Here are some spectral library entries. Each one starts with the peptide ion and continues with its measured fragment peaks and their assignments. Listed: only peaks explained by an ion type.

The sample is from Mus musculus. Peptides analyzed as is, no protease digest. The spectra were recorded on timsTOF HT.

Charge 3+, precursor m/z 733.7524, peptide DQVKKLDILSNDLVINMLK
* 244.09|0.36 "b2"
* 343.16|0.26 "b3"
* 470.78|0.43 "b8++"
* 505.28|0.40 "y4"
* 518.80|0.14 "b9-NH3++"
* 527.32|0.53 "b9++"
* 570.84|0.14 "b10++"
* 573.81|0.28 "y10++"
* 599.35|0.30 "b5"
* 618.37|0.82 "y5"
* 627.85|0.32 "b11++"
* 685.37|1.00 "b12++"
* 717.43|0.41 "y6"
* 727.75|0.32 "precursor-H2O+++"
* 728.08|0.86 "precursor-NH3+++"
* 741.91|0.30 "b13++"
* 827.45|0.25 "b7"
* 830.52|0.52 "y7"
* 847.98|0.17 "b15++"
* 905.01|0.14 "b16++"
* 940.54|0.27 "b8"
* 945.54|0.48 "y8"
* 978.59|0.23 "y17++"
* 1059.57|0.25 "y9"
* 1146.62|0.38 "y10"
Confidence: firm, 99%